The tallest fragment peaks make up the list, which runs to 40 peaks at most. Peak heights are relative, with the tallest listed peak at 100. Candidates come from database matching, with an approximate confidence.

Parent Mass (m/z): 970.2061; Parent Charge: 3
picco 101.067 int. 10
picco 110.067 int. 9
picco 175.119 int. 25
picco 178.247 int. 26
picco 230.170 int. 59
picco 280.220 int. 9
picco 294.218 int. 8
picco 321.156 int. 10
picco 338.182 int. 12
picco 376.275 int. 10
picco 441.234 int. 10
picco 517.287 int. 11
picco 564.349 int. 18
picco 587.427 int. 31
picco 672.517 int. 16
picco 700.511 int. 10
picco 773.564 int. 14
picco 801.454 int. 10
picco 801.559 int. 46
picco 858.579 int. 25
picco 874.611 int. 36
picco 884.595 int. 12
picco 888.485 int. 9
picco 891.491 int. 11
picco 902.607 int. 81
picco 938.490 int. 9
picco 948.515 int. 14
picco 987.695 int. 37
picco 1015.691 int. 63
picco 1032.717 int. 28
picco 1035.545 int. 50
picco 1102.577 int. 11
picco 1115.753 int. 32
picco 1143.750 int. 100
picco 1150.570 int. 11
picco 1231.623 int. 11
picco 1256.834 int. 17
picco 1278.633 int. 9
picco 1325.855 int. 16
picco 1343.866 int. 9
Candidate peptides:
1. (tmt)-K(tmt)ITTLQLSATDQDSGPTELIYR: 99%
PTMs: a TMT 6/10/11-plex tag on the N-terminus and a TMT 6/10/11-plex tag on K1 | Theoretical neutral mass: 2907.5959 Da | Mass error: +0.2 ppm | Matched intensity: 81% | Backbone bonds with an ion: 16 of 21 | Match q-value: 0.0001 | Residues whose order the peaks leave open: A9-D11, P16-E18
Fragment ions: {"175.119": "y1", "230.170": "whole tag", "294.218": "b1++", "321.156": "y2-NH3", "338.182": "y2", "441.234": "int(PTEL)", "564.349": "y4", "587.427": "b1", "672.517": "a2", "700.511": "b2", "773.564": "a3", "801.559": "b3", "874.611": "a4", "884.595": "b4-H2O", "891.491": "y7", "902.607": "b4", "948.515": "y8", "987.695": "a5", "1015.691": "b5", "1035.545": "y9", "1115.753": "a6", "1143.750": "b6", "1150.570": "y10", "1256.834": "b7", "1278.633": "y11", "1325.855": "b8-H2O", "1343.866": "b8"}

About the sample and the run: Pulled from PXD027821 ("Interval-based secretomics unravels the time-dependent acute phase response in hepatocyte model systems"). The sample under study is from Homo sapiens. Sample details: material: secretome (cell culture supernatant). The protease here was trypsin. Spectrometer: Q Exactive.